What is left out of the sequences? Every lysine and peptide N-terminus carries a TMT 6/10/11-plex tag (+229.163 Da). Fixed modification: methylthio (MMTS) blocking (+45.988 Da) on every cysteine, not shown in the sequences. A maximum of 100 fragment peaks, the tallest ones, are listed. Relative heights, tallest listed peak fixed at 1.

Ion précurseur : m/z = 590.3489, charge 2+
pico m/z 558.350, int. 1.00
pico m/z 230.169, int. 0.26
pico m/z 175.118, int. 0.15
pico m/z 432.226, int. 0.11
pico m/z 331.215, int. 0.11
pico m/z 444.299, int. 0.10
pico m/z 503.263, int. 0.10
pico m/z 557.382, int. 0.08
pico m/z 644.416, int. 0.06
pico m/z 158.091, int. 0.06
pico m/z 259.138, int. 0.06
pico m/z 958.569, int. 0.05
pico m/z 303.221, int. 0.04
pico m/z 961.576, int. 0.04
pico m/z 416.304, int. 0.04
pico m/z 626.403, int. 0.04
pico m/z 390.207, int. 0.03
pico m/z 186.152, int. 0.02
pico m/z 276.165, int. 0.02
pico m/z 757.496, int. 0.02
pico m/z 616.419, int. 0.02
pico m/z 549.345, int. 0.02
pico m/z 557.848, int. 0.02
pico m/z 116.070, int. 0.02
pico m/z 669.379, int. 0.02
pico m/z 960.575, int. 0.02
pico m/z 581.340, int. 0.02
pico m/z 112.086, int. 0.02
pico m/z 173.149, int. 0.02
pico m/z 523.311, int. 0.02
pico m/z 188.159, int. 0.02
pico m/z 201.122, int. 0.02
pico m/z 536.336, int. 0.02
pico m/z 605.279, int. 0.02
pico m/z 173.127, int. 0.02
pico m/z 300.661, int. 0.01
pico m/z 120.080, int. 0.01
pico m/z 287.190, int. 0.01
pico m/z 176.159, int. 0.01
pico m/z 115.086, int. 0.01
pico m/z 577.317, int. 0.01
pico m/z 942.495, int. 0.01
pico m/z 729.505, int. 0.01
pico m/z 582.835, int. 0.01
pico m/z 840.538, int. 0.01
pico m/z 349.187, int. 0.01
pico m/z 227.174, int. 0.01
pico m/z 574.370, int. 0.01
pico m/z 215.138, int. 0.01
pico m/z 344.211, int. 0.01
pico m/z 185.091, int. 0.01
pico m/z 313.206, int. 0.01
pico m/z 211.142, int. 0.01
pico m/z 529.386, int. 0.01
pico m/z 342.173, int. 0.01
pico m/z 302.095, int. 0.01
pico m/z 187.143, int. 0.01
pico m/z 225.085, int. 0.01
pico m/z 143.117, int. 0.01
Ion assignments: 175.12 -> y1 +R | 276.17 -> y2 +T | 331.22 -> b1 +T | 444.30 -> b2 +I | 557.38 -> b3 +L | 644.42 -> b4 +S | 757.50 -> b5 +L | 158.09 -> y1-17 | 259.14 -> y2-17 | 626.40 -> b4-18 | 840.54 -> b6-64 | 303.22 -> a1 | 416.30 -> a2 | 529.39 -> a3 | 616.42 -> a4 | 729.51 -> a5 | 558.35 -> precursor-64^2 | 581.34 -> precursor-18^2 | 112.09 -> R-17 immonium | 230.17 -> whole tag
Putative peptide: TILSLM[Oxidation]TR
Certainty: high, 99%
Not ruled out: n/a
Mods: oxidation on M6; Precursor error: -5.4 ppm; Bond coverage: 7 of 7; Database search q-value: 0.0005; Precursor neutral mass: 1178.683 Da; Residues whose order the peaks leave open: none

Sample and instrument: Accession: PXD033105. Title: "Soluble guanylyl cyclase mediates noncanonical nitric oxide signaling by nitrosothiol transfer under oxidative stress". The study covers Mus musculus and Rattus norvegicus. Protein digestion was performed with trypsin. Recorded on Q Exactive HF.